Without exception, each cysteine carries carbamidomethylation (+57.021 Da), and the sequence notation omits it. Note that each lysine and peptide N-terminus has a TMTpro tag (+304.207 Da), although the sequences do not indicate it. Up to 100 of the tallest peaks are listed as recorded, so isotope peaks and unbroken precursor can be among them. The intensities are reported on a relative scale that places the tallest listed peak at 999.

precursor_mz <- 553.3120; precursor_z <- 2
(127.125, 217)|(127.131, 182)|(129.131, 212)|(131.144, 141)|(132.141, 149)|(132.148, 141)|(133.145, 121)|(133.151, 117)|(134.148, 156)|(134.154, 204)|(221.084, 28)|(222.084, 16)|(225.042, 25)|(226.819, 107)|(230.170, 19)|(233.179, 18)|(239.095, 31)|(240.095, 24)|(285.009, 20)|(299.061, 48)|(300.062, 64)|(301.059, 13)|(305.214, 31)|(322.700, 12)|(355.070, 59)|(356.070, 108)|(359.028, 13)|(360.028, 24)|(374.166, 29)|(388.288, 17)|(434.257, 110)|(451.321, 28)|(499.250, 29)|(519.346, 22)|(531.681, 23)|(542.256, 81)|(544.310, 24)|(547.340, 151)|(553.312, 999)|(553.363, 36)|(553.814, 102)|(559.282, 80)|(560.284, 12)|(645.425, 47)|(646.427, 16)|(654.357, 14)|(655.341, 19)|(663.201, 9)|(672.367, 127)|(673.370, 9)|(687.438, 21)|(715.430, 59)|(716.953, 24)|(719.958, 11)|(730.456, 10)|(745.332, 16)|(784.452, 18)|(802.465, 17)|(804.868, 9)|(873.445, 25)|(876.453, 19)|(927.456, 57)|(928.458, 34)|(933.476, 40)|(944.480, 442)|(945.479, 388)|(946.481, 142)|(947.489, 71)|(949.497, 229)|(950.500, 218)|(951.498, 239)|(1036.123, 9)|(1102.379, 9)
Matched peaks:
559.282 y5
672.367 y6
434.257 b1
547.340 b2
715.430 b4
802.465 b5
374.166 y3-NH3
542.256 y5-NH3
654.357 y6-H2O
655.341 y6-NH3
784.452 b5-H2O
519.346 a2
687.438 a4
544.310 precursor-H2O^2
553.312 precursor^2
305.214 cleaved tag
127.125 tag reporter
127.131 tag reporter
129.131 tag reporter
131.144 tag reporter
132.141 tag reporter
132.148 tag reporter
133.145 tag reporter
133.151 tag reporter
134.148 tag reporter
134.154 tag reporter
553.814 precursor^2 iso1
560.284 y5 iso1
673.370 y6 iso1
Suggested sequence: ELPASER (confidence 0.90)
Formula: C41[13C]7H81N11[15N]2O16
Theoretical neutral mass: 1104.6100 Da
Precursor error: -0.5 ppm
Bond coverage: 4 of 6
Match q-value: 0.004
Species: Bdellovibrio bacteriovorus
Precursor neutral mass: 1104.609 Da
Stretches of unproven order: P3-A4, E6-R7

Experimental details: The sample was taken from Bdellovibrio bacteriovorus HD100. Sample details: strain: HD100 and K-12 MG1655; material: cell pellet; genotype: wild type; medium: Ca/HEPES buffer. Proteins were cut into peptides with trypsin. The experiment used Orbitrap Fusion Lumos as its mass spectrometer.